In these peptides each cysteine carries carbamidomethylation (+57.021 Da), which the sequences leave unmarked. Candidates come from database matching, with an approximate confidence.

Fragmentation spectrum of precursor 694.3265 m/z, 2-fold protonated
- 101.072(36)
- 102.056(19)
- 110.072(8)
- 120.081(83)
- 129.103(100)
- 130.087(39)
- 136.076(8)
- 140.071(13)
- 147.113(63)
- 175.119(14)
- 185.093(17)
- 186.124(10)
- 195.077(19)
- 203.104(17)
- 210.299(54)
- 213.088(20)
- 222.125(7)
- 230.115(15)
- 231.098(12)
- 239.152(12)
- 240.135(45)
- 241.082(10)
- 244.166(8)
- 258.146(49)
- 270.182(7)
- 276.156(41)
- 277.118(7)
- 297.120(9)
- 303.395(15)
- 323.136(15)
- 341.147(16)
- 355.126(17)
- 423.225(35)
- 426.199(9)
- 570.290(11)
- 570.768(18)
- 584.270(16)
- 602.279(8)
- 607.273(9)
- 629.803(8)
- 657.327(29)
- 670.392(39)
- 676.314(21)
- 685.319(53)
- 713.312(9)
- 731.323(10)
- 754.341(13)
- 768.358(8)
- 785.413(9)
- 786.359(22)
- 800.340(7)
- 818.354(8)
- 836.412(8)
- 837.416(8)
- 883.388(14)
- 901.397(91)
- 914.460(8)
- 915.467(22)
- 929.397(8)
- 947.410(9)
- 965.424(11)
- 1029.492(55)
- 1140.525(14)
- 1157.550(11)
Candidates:
1) ETQKDESFFEK [firm, 99%]
Modified residues: none
Molecular formula: C61H90N14O23
Calculated mass: 1386.6303 Da
Intensity explained: 67%
Protein match: RH04289p (SdhC, Q8MYW1)
Protein positions: 36-46
Cleavage: one end was not made by the enzyme
Identified fragments:
- 101.072(36) Imm-Q
- 102.056(19) a1
- 110.072(8) ?
- 120.081(83) Imm-F
- 129.103(100) y1-H2O
- 130.087(39) y1-NH3
- 136.076(8) ?
- 140.071(13) ?
- 147.113(63) y1
- 175.119(14) ?
- 185.093(17) ?
- 186.124(10) ?
- 195.077(19) ?
- 203.104(17) a2
- 210.299(54) ?
- 213.088(20) b2-H2O
- 222.125(7) ?
- 230.115(15) int TQ
- 231.098(12) b2
- 239.152(12) ?
- 240.135(45) ?
- 241.082(10) ?
- 244.166(8) ?
- 258.146(49) y2-H2O
- 270.182(7) ?
- 276.156(41) y2
- 277.118(7) int FE
- 297.120(9) ?
- 303.395(15) ?
- 323.136(15) ?
- 341.147(16) b3-H2O
- 355.126(17) ?
- 423.225(35) y3
- 426.199(9) ?
- 570.290(11) y4
- 570.768(18) y9-NH3 2+
- 584.270(16) b5-H2O
- 602.279(8) b5
- 607.273(9) ?
- 629.803(8) y10 2+
- 657.327(29) y5
- 670.392(39) ?
- 676.314(21) ?
- 685.319(53) p-H2O 2+
- 713.312(9) b6-H2O
- 731.323(10) b6
- 754.341(13) ?
- 768.358(8) y6-H2O
- 785.413(9) ?
- 786.359(22) ?
- 800.340(7) b7-H2O
- 818.354(8) b7
- 836.412(8) ?
- 837.416(8) ?
- 883.388(14) y7-H2O
- 901.397(91) y7
- 914.460(8) ?
- 915.467(22) ?
- 929.397(8) ?
- 947.410(9) b8-H2O
- 965.424(11) b8
- 1029.492(55) y8
- 1140.525(14) y9-NH3
- 1157.550(11) y9

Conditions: Source organism: Drosophila melanogaster. enzyme=trypsin. MS2 fragmentation method: HCD.